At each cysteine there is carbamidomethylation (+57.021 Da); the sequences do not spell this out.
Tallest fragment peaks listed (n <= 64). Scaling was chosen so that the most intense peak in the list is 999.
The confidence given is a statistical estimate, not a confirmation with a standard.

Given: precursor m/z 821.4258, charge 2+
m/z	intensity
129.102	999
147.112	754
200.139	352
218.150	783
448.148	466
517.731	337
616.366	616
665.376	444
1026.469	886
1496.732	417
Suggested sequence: RFVYVSCNPSTLAK
ID confidence: 90%
Could also be: none found
Modifications: only the fixed ones; Molecular formula: C73H116N20O21S; Theoretical neutral mass: 1640.8345 Da; Intensity explained: 65%; Bonds covered: 4 of 13; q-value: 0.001; Protein's organism: Bacillus atrophaeus
Annotated peaks: y1 +K = 147.112 | y2 +A = 218.150 | y6 = 616.366 | b5 = 665.376 | y1-H2O = 129.102 | y2-H2O = 200.139

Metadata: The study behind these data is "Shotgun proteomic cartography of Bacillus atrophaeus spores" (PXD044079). Species sampled: Bacillus atrophaeus ATCC 9372. Experimental condition: strain: ATCC 9372; material: spores; extract: SDS-PAGE single band, trypsin digest. Protein cleavage by trypsin. Source instrument: Q Exactive HF.